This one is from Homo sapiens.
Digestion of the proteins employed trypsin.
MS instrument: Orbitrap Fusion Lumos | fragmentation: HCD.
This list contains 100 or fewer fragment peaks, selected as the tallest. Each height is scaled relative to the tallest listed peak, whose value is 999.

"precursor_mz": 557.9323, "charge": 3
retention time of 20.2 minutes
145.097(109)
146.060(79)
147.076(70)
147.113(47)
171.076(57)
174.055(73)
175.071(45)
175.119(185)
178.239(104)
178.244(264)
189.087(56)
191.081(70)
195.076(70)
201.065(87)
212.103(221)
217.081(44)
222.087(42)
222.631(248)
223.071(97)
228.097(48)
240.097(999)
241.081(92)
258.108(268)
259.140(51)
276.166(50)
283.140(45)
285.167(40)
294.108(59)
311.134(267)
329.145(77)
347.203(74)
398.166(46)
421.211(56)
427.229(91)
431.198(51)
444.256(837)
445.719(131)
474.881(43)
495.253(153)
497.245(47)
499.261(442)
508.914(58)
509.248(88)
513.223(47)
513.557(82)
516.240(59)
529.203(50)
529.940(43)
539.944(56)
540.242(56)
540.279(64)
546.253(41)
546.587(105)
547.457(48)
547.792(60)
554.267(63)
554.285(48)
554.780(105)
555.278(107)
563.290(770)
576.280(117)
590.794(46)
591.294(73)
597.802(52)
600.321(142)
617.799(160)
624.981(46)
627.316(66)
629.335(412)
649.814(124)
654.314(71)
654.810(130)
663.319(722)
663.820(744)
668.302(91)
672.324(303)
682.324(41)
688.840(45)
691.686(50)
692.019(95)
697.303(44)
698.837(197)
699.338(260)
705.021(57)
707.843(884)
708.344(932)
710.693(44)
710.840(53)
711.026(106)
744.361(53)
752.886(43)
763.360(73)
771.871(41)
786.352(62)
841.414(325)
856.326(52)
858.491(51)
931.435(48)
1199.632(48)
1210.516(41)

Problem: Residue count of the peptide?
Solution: A total of 14 residues.

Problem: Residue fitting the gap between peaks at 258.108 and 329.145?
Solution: The peaks are 71.037 apart, matching alanine (A) with residue mass 71.037.

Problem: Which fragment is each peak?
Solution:
y(1) +R: 175.12
y(2) +T: 276.17
y(3) +A: 347.20
y(4) +P: 444.26
y(4)²⁺: 222.63
y(6) +GQ: 629.34
y(7) +D: 744.36
y(8) +P: 841.41
y(8)²⁺: 421.21
y(9)²⁺ +R: 499.26
y(10)²⁺ +Q: 563.29
y(11)²⁺ +W[Dioxidation]: 672.32
y(12)²⁺ +A: 707.84
y(13)²⁺ +Q: 771.87
b(2) +EQ: 258.11
b(3) +A: 329.15
y(2)-NH3: 259.14
y(4)-NH3: 427.23
y(10)-H2O²⁺: 554.29
y(10)-NH3²⁺: 554.78
y(11)-H2O²⁺: 663.32
y(12)-H2O²⁺: 698.84
y(13)-NH3²⁺: 763.36
b(2)-H2O: 240.10
b(2)-NH3: 241.08
b(3)-H2O: 311.13
b(4)-H2O: 529.20
b(8)-H2O²⁺: 513.22
b(10)-H2O: 1210.52
internal-GQP: 283.14
internal-QR: 285.17
internal-PDGQ: 398.17
internal-QRPD: 497.25
y(10)-NH3²⁺ M+1: 555.28
y(11)-H2O²⁺ M+1: 663.82
y(12)-H2O²⁺ M+1: 699.34
y(12)²⁺ M+1: 708.34

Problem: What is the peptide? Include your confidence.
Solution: EQAW[Dioxidation]QRPDGQPATR (90%)